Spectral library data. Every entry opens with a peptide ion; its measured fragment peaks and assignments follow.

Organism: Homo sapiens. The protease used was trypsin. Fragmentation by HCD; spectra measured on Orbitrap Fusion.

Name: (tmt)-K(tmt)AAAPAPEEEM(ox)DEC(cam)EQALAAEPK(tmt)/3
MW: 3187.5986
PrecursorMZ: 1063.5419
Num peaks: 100
149.5186 3
149.5310 4
149.5378 7
149.5437 9
149.5515 15
149.5577 7
149.5645 4
149.5708 3
173.4596 11
230.1700 9 tag ion
356.1447 2 internal PEE
376.2367 4
376.2754 7 y1
400.7733 8 b4^2
418.1404 2 internal C(cam)EQ
449.2995 3 b5^2
470.8209 2
472.3260 5
473.3283 100 y2
484.3155 2
484.8186 11 b6^2
489.1763 2 internal C(cam)EQA
584.3629 10 y3-H2O
587.4285 6 b1
597.8670 8 b8^2
602.3709 19 y3
658.4656 5 b2
662.3867 10 b9^2
672.4076 2
673.4090 39 y4
701.5053 2 a3
726.9097 12 b10^2
729.5027 14 b3
743.4449 2
744.4458 45 y5
747.2488 3 internal PEEEM(ox)D
768.4286 2
772.5447 3 a4
799.5325 3
800.4288 2 b11^2
800.5400 36 b4
800.9298 3 b11^2 13C
825.9386 14
857.5293 29 y6
857.9393 12 b12^2
876.4715 2
889.9604 2
890.4612 6
897.5919 2 b5
922.4612 11 b13^2
928.5681 23 y7
940.6344 8 a6
956.4805 3
967.6221 4
968.6294 38 b6
970.4797 4
988.4822 6
1002.4734 5 b14^2
1021.0018 2
1021.4928 4
1034.5054 2
1035.0006 7
1036.8921 2
1039.5962 3 y8-NH3
1042.8751 2
1043.5104 4
1053.0018 3
1056.6259 9 y8
1066.9973 15 b15^2
1075.5084 3
1076.0160 5
1099.0281 16
1117.0317 5
1122.5205 4 b16-NH3^2
1126.0398 3
1131.0272 18 b16^2
1134.0417 3
1134.5460 10
1153.0486 3
1158.0396 4 b17-NH3^2
1166.5461 18 b17^2
1185.6689 6 y9
1191.0851 5
1194.7190 7 b8
1214.0851 2 b18-H2O^2
1223.0885 9 b18^2
1226.6045 3
1258.5989 5 b19^2
1294.6307 3
1323.7651 7 b9
1345.7046 5 y10
1350.1366 2 b21-NH3^2
1452.8125 8 b10
1474.7451 4 y11
1484.7397 2
1589.7631 2 y12
1650.8698 2 b12-CH4SO
1779.9093 3 b13-CH4SO
1843.9264 2 b13
1929.2953 3
Assignment confidence: confident

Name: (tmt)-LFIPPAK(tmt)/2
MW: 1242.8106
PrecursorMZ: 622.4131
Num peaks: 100
101.0708 1
102.0547 1
104.0528 1
110.0712 11
120.0808 3 F immonium
133.0428 2
136.0755 3
171.1127 1
173.4548 9
173.4643 3
175.1188 4
175.1561 1
226.0822 1
230.1701 24 tag ion
235.1188 3
244.0925 1
248.1807 6
262.1509 1
270.1811 1
285.6817 2
315.2591 8 a1
321.2127 4 y4^2
343.2538 20 b1
376.2754 10 y1
378.1980 2
378.5313 1
406.2134 1
415.2098 2
415.5427 2
433.2962 6
446.3332 1
447.3107 3 y2
462.3276 4 a2
472.3236 1
475.9124 2
476.2474 1
484.2920 3
486.3015 2
489.3219 2
489.7523 2
490.3223 48 b2
493.2191 1
501.3220 2
505.7726 1
506.5817 2
523.3455 1
532.2834 3
544.2883 3
544.3654 12 y3
558.2819 4
558.3374 1
570.3569 4
575.4115 11 a3
580.2502 7
584.3078 1
603.4070 44 b3
608.3757 1
630.3663 9
632.3577 2
640.4183 4
641.4185 100 y4
669.4249 1
672.8912 1
673.3956 2
679.3140 3
703.3914 2
721.3727 4
735.8367 1
743.4499 8
745.3755 1
754.5019 9 y5
759.3669 1
760.3948 4
778.3364 2
780.3698 4
808.4070 1
816.4777 1
828.4141 2
842.3344 1
842.5191 3
855.0122 1
855.5127 1
857.9344 1
869.4385 2
873.4785 3
901.5701 7 y6
941.4946 1
1014.6533 3
1023.4527 3
1024.4581 3
1081.5597 1
1085.5680 2
1085.6925 2
1086.6925 5
1088.5586 1
1088.7002 5
1089.7030 6
1099.5640 3
1107.5876 3
1198.6215 2
Assignment confidence: confident

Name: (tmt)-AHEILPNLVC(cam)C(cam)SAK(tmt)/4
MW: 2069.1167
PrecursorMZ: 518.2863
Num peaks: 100
102.0548 2 E immonium
110.0713 6 H immonium
116.0162 4
133.0430 28 C(cam) immonium
136.0757 8
139.0500 2
161.0379 3
167.0553 2
167.0813 2
173.4552 9
173.4647 3
175.1187 2
178.0644 10
184.1081 7 internal PN-CO
185.1645 2
212.1030 44 internal PN
230.0594 2
230.1705 12 tag ion
248.1808 2
257.1714 8
280.1655 3
284.1582 8 b3^2
293.0732 2 internal C(cam)C(cam)-CO
293.1811 2
297.1920 7
299.0616 7
317.0910 3
321.0679 4 internal C(cam)C(cam)
325.1869 27 internal LPN
326.7020 10
338.6863 2 y4-H2O^2
340.6998 18 b4^2
347.6902 4 y4^2
357.2119 2
375.2722 2
376.2755 50 y1
383.2443 4
396.7416 2
397.2418 31 b5^2
408.1016 2 internal C(cam)C(cam)S
410.2746 2 a2
415.0363 2
418.7016 3 y5-H2O^2
424.2565 4 internal PNLV
427.7068 9 y5^2
438.2676 6 b2
445.7687 12 b6^2
446.3099 2
447.3126 44 y2
459.2403 3
474.2597 2
475.2629 2
486.7955 16
488.7924 10
502.2900 4
502.7901 84 b7^2
504.3340 2
511.9561 3
513.3338 8
516.3347 3 y3-H2O
534.3448 56 y3
545.3341 11
558.8343 2
559.3320 54 b8^2
567.3085 18 b3
585.3557 2
588.2828 15
591.3683 2
595.3197 4
605.3501 8
608.8652 2 b9^2
621.2995 2
638.3234 6
642.3762 3
652.3997 2 a4
673.3706 2
676.3871 9
680.3937 33 b4
694.3763 42 y4
698.3695 2
701.3672 9
713.4156 2
737.3945 6
745.3856 2
765.4852 3 a5
792.4764 5
793.4777 100 b5
807.4720 2
814.4498 6
837.3807 3 y5-NH3
839.4538 5
851.4852 2
853.4042 2
854.4066 46 y5
910.4884 4
1004.5729 9 b7
1039.5355 4
1117.6512 2 b8
1118.6479 2 b8 13C
1928.6346 3
Assignment confidence: confident

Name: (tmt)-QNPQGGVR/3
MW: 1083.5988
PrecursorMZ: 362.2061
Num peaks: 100
101.0708 3 Q immonium
102.0549 2
110.0713 32
112.0870 4 R-NH3 immonium
115.0866 24
116.0705 6
120.0807 7
136.0755 6
139.0864 4
142.0974 3
143.1097 2
150.0550 3
157.0970 3 internal GV
158.0923 14 y1-NH3
165.6204 3
170.1208 18
173.1496 9
173.4533 4
173.4629 5
175.1189 41 y1
175.1563 5
176.1597 11
178.0499 2
181.0607 3
184.1182 5
185.0920 3
186.1530 4
188.1596 5
195.0766 7
198.1237 4 internal PQ-CO
205.1235 4
205.6156 3
213.0869 4
213.1347 3
214.1185 3 internal GGV
214.1288 4
215.1139 3
223.1556 4
225.0986 2
226.1185 11 internal PQ
229.1665 3
229.1857 5
230.1701 100 tag ion
243.1086 2 internal QGG
247.1966 13
248.1808 14
249.6425 3
251.1500 2
257.1606 7 y2-NH3
262.6548 6
272.1916 3
274.1877 3 y2
285.1655 9
288.2029 4
296.1717 3
297.1554 11
298.6608 12 y6-NH3^2
301.1302 2
306.1083 4
307.1741 7 y6^2
313.2068 3
314.1819 6 y3-NH3
325.1497 2
330.2337 33 a1
331.2086 11 y3
338.6555 4
339.2340 15
357.2255 2
357.2448 2
358.2285 80 b1
367.2288 32
371.2031 10 y4-NH3
375.2548 16
376.2768 15
378.2165 3
388.2300 87 y4
410.2234 2
425.2616 5
427.2500 40
444.2767 30 a2
447.3110 3
455.2449 9 b2-NH3
471.2686 4
472.2715 96 b2
473.3292 3
481.2515 3
487.3054 3
498.2792 5
499.2621 57 y5-NH3
505.3185 15
516.2888 37 y5
569.3220 2 b3
578.3047 4
586.3503 4
588.3241 2
602.3333 2
613.3402 5 y6
620.3457 22
646.3616 3
717.3990 3
Assignment confidence: confident

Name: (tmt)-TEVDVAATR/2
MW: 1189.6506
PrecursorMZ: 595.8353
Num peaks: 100
101.0707 7
110.0713 53
133.0427 9
136.0755 10
149.4992 6
149.5056 7
149.5117 7
149.5176 6
149.5239 6
149.5300 13
149.5365 25
149.5426 22
149.5500 64
149.5565 22
149.5632 19
149.5697 14
149.5755 7
149.5815 7
149.5881 6
149.5939 7
158.0923 18 y1-NH3
173.1493 7
173.4558 35
173.4652 7
175.1190 69 y1
176.1593 8
186.0867 5
188.1592 7
230.1701 79 tag ion
248.1807 63
259.1399 17 y2-NH3
273.2124 6
290.1454 9
306.1591 7
330.1769 11 y3-NH3
331.2169 9 b1
343.2079 5
344.2130 8
349.7104 9
357.0678 9
376.2753 35
416.2487 6
418.2416 5 y4
420.2215 5
447.3136 16
448.2393 12
460.2603 14 b2
517.3093 75 y5
552.2974 27
559.3293 5 b3
561.3553 26
573.8190 17
573.9515 5
574.3259 17
577.2824 6
578.2778 14
586.8282 20 p-H2O^2
587.2709 7
587.3395 5
590.6519 6
619.3616 7
644.3391 11
653.3869 6
658.3753 7
658.8781 8
661.2935 7
673.3512 8
674.3558 100 b4
682.3777 9
698.4139 12
703.3442 8
704.8879 6
705.1400 6
705.3448 10
713.8734 6
731.4031 14 y7
748.3773 6
773.4227 28 b5
776.3794 18
795.4658 5
815.9216 5
841.3992 5
844.4618 36 b6
847.3671 7
860.4478 11 y8
875.5045 7
886.5785 7
889.4644 12
901.4323 6
915.5029 17 b7
961.5018 22
1016.5422 7 b8
1017.5300 13
1032.5405 36
1033.5402 67
1035.5525 40
1036.5435 46
1037.5669 25
1088.5569 9
1151.5925 13
Assignment confidence: probable